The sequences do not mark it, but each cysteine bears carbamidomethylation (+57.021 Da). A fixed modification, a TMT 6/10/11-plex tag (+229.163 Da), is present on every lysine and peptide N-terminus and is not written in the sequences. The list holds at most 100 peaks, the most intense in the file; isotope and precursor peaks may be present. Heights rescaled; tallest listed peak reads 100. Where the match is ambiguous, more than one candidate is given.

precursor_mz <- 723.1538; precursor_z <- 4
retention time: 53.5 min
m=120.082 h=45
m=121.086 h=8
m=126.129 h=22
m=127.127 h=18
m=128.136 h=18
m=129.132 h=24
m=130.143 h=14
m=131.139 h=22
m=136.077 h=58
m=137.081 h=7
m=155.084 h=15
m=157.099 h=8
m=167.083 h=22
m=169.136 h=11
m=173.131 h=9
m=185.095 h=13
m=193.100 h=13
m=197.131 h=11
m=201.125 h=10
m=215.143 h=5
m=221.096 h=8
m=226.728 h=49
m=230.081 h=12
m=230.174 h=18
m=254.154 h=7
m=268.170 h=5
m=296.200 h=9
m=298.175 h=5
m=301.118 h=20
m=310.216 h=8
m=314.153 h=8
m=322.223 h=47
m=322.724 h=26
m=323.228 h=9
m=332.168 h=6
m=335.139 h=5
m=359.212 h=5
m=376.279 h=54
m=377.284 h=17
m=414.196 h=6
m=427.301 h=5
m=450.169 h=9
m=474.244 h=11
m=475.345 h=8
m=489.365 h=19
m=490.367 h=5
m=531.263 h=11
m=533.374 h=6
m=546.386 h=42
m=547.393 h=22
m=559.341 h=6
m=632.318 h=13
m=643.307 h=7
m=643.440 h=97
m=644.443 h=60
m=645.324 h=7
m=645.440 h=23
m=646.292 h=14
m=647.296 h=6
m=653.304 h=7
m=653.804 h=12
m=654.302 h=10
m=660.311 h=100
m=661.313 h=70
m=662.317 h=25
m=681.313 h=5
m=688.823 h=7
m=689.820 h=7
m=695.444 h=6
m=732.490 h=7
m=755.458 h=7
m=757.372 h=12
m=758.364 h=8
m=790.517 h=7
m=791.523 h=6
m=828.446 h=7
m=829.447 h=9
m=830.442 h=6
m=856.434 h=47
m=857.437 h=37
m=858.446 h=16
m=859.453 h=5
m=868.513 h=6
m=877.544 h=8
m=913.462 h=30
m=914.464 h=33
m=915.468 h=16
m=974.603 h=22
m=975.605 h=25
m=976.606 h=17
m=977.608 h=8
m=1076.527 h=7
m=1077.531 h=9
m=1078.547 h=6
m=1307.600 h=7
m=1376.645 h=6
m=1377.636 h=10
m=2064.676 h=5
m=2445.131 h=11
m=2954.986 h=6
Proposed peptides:
  EDGEPVGYNDALISILPSFPGIK [weak, 60%]
  EDGEPVGYNDALITVLPSFPGIK [very weak, 25%]
More than one sequence is compatible with the scan.
Measured neutral mass: 2888.586 Da
Ion assignments for the first candidate:
- 120.082: Imm-F
- 121.086: Imm-F M+1
- 126.129: reporter ion
- 127.127: reporter ion
- 128.136: reporter ion
- 129.132: reporter ion
- 130.143: reporter ion
- 131.139: reporter ion
- 136.077: Imm-Y
- 137.081: Imm-Y M+1
- 155.084: int(PG)
- 157.099: int(VG)
- 167.083: int(PS-H2O)
- 169.136: int(PV-CO)
- 173.131: int(IS-CO)
- 185.095: int(PS)
- 193.100: int(GY-CO)
- 197.131: int(PV)
- 201.125: int(IS)
- 221.096: int(GY)
- 230.081: int(ND)
- 230.174: intact tag
- 254.154: int(PVG)
- 268.170: int(PGI)
- 298.175: int(LPS)
- 301.118: int(NDA)
- 314.153: int(PSF-H2O)
- 322.223: y4^2
- 322.724: y4^2 M+1
- 323.228: y4^2 M+2
- 332.168: int(PSF)
- 335.139: int(GYN)
- 359.212: b1
- 376.279: y1
- 377.284: y1 M+1
- 414.196: int(NDAL)
- 427.301: int(LISI)
- 450.169: int(GYND)
- 474.244: b2
- 489.365: y2
- 490.367: y2 M+1
- 531.263: b3
- 546.386: y3
- 547.393: y3 M+1
- 632.318: a4
- 643.440: y4
- 644.443: y4 M+1
- 645.440: y4 M+2
- 646.292: int(PVGYND)
- 647.296: int(PVGYND) M+1
- 660.311: b4
- 661.313: b4 M+1
- 662.317: b4 M+2
- 757.372: b5
- 758.364: b5 M+1
- 790.517: y5
- 791.523: y5 M+1
- 828.446: a6
- 856.434: b6
- 857.437: b6 M+1
- 858.446: b6 M+2
- 859.453: b6 M+3
- 877.544: y6
- 913.462: b7
- 914.464: b7 M+1
- 915.468: b7 M+2
- 974.603: y7
- 975.605: y7 M+1
- 976.606: y7 M+2
- 977.608: y7 M+3
- 1076.527: b8
- 1077.531: b8 M+1
- 1078.547: b8 M+2
- 1376.645: b11
- 1377.636: b11 M+1

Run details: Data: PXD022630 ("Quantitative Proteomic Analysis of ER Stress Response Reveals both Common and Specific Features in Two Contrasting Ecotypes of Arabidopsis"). The biological material was derived from Arabidopsis thaliana. The sample: material: whole seedlings. The proteins had been digested by trypsin. Acquisition: HCD on Q Exactive.